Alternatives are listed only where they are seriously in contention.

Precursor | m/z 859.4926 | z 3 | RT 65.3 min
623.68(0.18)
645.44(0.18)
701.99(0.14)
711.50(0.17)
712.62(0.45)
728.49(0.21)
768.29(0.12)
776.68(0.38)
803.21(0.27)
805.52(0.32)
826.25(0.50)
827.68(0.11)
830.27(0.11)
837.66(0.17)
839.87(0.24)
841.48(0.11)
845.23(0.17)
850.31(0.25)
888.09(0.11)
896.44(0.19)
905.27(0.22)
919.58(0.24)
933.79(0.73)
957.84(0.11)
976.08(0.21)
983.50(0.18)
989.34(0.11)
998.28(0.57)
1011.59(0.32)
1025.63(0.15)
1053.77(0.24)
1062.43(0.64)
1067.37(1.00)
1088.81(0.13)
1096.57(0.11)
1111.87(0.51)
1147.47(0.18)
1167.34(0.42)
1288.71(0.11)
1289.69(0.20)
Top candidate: AVLAVQEGSAVQPGDILARLPVGTSK
Est. probability: 90%
Competing matches: none
Precursor error: +8.8 ppm; Share of listed intensity explained: 46%; Bond coverage: 9 of 25; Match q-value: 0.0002; Protein: DNA-directed RNA polymerase subunit beta' (rpoC, A0A1E7YXM4); Protein positions: 1093-1118; Taxon: Acidithiobacillus caldus
Fragment matches: 933.79 -> y19^2, 1062.43 -> y21^2, 998.28 -> y20^2, 1111.87 -> y22^2, 826.25 -> y16^2, 712.62 -> y14^2, 776.68 -> y15^2, 905.27 -> y18^2, 1289.69 -> b14-H2O, 1147.47 -> y23^2, 645.44 -> b14-H2O^2, 711.50 -> b7, 1025.63 -> b11, 768.29 -> b8 or b16^2

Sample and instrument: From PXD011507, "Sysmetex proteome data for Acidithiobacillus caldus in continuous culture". Taxonomy: Acidithiobacillus caldus. Conditions of this sample: strain: DSM 8584; genome: GCF_000175575.2; setting: axenic continuous culture, 38 °C; medium: Mackintosh basal salt medium with 5 mM potassium tetrathionate, pH 2.0. Digestion protease: trypsin. The spectra come from LTQ Orbitrap Elite, and fragmentation was by CID. Fragment tolerance: 0.5 m/z.